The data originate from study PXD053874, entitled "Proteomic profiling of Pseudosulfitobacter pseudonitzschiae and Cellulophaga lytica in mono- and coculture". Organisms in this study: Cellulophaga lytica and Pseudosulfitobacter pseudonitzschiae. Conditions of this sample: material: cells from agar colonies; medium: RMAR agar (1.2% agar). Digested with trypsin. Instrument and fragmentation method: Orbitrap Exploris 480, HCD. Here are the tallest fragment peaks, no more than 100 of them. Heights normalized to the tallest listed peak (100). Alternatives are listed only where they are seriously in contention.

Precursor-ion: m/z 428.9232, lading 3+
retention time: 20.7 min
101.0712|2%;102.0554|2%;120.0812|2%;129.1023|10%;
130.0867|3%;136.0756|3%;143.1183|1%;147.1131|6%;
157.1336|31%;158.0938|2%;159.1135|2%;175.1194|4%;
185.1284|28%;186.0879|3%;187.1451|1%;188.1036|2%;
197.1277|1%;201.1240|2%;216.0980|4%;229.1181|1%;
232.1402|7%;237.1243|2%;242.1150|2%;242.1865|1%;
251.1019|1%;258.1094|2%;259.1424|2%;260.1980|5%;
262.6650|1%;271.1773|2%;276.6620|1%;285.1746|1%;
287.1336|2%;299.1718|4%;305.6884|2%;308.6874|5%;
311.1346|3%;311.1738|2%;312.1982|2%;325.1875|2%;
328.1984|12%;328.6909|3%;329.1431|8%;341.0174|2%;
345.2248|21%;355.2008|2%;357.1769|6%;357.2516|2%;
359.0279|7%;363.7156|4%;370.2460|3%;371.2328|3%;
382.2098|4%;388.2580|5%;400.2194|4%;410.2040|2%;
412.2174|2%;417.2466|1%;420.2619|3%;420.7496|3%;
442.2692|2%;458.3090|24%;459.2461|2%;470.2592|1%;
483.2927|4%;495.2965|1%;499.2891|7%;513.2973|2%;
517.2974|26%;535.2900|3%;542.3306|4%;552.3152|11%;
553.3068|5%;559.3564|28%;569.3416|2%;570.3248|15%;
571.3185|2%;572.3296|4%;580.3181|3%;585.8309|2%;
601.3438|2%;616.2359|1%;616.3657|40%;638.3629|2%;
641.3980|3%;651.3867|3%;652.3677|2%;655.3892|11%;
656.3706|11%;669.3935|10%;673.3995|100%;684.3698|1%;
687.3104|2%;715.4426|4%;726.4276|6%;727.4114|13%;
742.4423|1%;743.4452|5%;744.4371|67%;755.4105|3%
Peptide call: KLPSGSVVEQLK, probability 0.99
Molecular formula: C57H101N15O18; Precursor mass error: +2.2 ppm; Explained intensity: 28%; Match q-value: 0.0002; Precursor neutral mass: 1283.748 Da
Fragment ions: imm(Q) at 101.0712; imm(E) at 102.0554; y1-H2O at 129.1023; y1-NH3 at 130.0867; y1 at 147.1131; internal PSG at 242.1150; b2 at 242.1865; y2 at 260.1980; b6-H2O 2+ at 276.6620; y5 2+ at 308.6874; internal PSGS at 329.1431; internal LPSG at 355.2008; internal VEQ at 357.1769; y3-H2O at 370.2460; y3-NH3 at 371.2328; y3 at 388.2580; internal VEQL at 470.2592; b5 at 483.2927; y4-H2O at 499.2891; y4 at 517.2974; a6 at 542.3306; b6-H2O at 552.3152; b6 at 570.3248; y5 at 616.3657; a7 at 641.3980; b7-H2O at 651.3867; b7-NH3 at 652.3677; b7 at 669.3935; y6 at 715.4426
Another precursor seems to contribute: IANTILGR [z=2] - y1 at 175.1194; b2 at 185.1284; y2 at 232.1402; b3 at 299.1718; y3 at 345.2248; b4 at 400.2194; y4 at 458.3090; y5 at 559.3564; y6 at 673.3995; y7 at 744.4371